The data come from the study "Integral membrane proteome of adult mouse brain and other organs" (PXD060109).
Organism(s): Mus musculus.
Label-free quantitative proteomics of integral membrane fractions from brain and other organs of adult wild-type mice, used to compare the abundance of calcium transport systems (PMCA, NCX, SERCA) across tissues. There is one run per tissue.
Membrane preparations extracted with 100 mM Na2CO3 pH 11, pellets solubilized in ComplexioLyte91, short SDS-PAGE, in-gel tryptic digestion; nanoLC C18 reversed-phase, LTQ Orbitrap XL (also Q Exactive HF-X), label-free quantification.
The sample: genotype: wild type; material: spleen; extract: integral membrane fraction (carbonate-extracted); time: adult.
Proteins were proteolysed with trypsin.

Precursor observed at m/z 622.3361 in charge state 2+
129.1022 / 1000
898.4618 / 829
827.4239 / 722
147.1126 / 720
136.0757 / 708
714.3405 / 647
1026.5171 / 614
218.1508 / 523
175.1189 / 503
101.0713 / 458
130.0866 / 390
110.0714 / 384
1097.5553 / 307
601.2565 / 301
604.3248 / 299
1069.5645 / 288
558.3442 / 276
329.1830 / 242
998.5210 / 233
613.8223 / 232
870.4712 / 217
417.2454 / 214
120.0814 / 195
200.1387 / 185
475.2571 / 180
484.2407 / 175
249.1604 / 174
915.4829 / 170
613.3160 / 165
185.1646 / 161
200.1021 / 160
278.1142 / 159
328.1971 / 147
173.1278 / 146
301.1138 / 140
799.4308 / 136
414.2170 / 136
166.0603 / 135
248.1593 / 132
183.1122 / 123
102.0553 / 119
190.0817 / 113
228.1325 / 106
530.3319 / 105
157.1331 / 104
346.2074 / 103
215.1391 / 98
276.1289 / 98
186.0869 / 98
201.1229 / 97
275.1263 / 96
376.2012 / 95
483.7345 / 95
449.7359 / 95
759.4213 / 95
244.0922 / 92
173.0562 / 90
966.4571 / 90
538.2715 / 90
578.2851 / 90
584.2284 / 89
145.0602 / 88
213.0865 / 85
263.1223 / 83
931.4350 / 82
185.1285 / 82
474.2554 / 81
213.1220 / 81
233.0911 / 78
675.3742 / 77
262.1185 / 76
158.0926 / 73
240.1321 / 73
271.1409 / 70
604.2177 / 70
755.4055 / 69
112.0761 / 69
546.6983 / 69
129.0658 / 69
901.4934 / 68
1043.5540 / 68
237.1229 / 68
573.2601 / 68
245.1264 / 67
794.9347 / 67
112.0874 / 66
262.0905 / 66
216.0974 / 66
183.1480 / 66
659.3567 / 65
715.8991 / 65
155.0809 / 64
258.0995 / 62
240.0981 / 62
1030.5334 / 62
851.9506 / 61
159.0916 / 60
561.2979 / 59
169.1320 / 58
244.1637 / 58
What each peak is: Imm-Q = 101.07 | Imm-E = 102.06 | Imm-R-NH3 = 112.09 | y1-H2O = 129.10 | y1-NH3 = 130.09 | y1 = 147.11 | y2-H2O = 200.14 | y2-NH3 = 201.12 | y2 = 218.15 | internal AQA = 271.14 | y3-H2O = 328.20 | y3-NH3 = 329.18 | y3 = 346.21 | b7++ = 414.22 | y4 = 417.25 | b8++ = 449.74 | y5 = 530.33 | a5 = 573.26 | b5-NH3 = 584.23 | b5 = 601.26 | precursor-NH3++ = 613.82 | b6 = 714.34 | a7 = 799.43 | b7 = 827.42 | a8 = 870.47 | b8 = 898.46 | y8 = 901.49 | a9 = 998.52 | b9 = 1026.52 | a10 = 1069.56 | b10 = 1097.56
Peptide matches:
#1 [+27.9949]-ASREEILAQAK (confidence 45%)
#2 AS[+27.9949]REEILAQAK (confidence 35%)
The doubt is over which residue is modified.
Neutral mass: 1242.658 Da